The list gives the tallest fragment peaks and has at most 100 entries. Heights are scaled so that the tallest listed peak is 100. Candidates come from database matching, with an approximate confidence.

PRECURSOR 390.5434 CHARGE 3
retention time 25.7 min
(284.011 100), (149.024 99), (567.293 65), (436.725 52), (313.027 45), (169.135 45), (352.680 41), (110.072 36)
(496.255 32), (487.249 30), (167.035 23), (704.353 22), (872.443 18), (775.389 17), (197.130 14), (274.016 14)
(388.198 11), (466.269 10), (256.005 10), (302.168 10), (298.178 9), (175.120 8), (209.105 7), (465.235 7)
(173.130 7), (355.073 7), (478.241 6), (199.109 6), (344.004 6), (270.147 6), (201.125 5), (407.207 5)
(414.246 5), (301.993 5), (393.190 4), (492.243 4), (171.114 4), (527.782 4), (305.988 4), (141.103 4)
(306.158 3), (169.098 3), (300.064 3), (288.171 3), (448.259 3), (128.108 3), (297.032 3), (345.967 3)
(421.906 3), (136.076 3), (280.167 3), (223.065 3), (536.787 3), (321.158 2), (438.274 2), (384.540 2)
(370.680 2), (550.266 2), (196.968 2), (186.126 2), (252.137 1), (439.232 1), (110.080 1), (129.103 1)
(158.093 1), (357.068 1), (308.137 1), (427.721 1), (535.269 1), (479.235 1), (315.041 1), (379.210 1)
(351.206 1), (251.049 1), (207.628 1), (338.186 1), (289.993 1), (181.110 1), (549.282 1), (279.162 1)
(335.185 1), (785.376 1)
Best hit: PVTPAHAGTYR, probability 0.99
Mods: none
Monoisotopic mass: 1168.5989 Da
Error: +8.1 ppm
Matched intensity: 58%
Bonds covered: 10 of 10
What each peak is:
175.120 → y1+
338.186 → y2+
439.232 → y3+
496.255 → y4+
567.293 → y5+
704.353 → y6+
352.680 → y6++
775.389 → y7+
388.198 → y7++
872.443 → y8+
436.725 → y8++
487.249 → y9++
536.787 → y10++
197.130 → b2+
298.178 → b3+
466.269 → b5+
302.168 → b6++
158.093 → y1-NH3+
321.158 → y2-NH3+
478.241 → y4-H2O+
549.282 → y5-H2O+
550.266 → y5-NH3+
427.721 → y8-H2O++
527.782 → y10-H2O++
280.167 → b3-H2O+
448.259 → b5-H2O+
169.135 → a2+
438.274 → a5+
384.540 → precursor-H2O+++
141.103 → int(PA-CO)
169.098 → int(PA)
171.114 → int(TP-CO)
173.130 → int(VT-CO)
181.110 → int(AH-CO)
199.109 → int(TP)
201.125 → int(VT)
209.105 → int(AH)
252.137 → int(TPA-H2O)
270.147 → int(TPA)
306.158 → int(PAH)
407.207 → int(TPAH)
535.269 → int(PAHAGT)
110.072 → immonium H
136.076 → immonium Y

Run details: The origin of the sample is Homo sapiens. Ion dissociation was performed by HCD.